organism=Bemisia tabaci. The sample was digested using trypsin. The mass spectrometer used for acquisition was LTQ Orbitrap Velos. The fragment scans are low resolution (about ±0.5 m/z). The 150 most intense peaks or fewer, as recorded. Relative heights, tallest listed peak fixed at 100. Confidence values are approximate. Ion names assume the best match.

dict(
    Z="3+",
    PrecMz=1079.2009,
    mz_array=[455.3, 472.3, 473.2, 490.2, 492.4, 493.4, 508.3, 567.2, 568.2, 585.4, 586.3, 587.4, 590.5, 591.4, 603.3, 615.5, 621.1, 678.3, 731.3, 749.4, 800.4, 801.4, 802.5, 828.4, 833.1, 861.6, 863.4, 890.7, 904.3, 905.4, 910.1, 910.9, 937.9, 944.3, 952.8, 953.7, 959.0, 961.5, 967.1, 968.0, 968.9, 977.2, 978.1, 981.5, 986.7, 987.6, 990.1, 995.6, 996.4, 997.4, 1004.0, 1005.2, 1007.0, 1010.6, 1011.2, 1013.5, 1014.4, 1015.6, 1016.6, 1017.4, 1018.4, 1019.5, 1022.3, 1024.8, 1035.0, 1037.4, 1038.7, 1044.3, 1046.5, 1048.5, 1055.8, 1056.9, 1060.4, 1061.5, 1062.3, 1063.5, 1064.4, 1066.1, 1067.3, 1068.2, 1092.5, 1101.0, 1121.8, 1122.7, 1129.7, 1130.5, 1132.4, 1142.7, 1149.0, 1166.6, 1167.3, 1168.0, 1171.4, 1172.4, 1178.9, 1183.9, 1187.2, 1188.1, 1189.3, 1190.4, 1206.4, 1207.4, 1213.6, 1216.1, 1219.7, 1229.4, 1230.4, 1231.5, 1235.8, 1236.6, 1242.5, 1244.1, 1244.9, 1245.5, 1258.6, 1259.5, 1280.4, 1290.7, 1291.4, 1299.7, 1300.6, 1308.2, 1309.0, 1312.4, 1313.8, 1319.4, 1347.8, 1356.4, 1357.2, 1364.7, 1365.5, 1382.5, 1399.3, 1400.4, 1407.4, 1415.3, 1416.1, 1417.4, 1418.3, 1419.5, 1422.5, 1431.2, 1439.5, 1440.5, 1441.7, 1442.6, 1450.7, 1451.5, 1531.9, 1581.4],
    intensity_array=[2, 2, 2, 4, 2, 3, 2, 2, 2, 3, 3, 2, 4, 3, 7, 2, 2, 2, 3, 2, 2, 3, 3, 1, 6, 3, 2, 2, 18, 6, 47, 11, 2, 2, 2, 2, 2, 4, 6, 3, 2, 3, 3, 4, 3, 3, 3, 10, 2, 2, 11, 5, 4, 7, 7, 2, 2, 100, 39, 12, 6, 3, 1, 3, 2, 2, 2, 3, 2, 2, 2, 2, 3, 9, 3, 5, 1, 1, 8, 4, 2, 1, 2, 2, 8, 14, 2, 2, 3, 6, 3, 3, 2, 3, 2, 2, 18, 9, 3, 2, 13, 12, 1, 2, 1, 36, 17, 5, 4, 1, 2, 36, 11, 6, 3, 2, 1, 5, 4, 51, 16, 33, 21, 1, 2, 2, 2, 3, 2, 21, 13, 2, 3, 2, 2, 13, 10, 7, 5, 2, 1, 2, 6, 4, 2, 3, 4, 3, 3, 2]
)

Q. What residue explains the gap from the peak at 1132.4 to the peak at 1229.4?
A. Spacing 97.0 -> proline (P), residue mass 97.1.

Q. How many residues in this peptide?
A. Peptide length = 30 residues.

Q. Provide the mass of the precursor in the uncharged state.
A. Taking the proton mass 1.00728 off the m/z and then multiplying by 3 gives 3234.581 Da.

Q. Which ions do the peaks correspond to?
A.
904.3,y8
905.4,y8 M+1
910.1,y17^2
977.2,b9
1004.0,b19^2
1015.6,y19^2
1130.5,y21^2
1132.4,y10
1187.2,y22^2
1206.4,b11
1207.4,b11 M+1
1229.4,y11
1230.4,y11 M+1
1244.1,y23^2
1308.2,y24^2
1364.7,y25^2 or b26-H2O^2
1415.3,y26^2
1417.4,b13
1418.3,b13 M+1
1439.5,y13
1440.5,y13 M+1
1450.7,y27^2

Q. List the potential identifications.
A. STFATIQNNNDPNPGPKPIPDLPESTDLSR, confident, 99%

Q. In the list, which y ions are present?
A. y8, y10, y11, y13, y17, y19, y21, y22, y23, y24, y26 and y27.

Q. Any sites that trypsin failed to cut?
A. It has none.

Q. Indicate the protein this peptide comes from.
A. Paramyosin (BEMITA_LOCUS8435, A0A9P0ADU8), residues 488 to 517.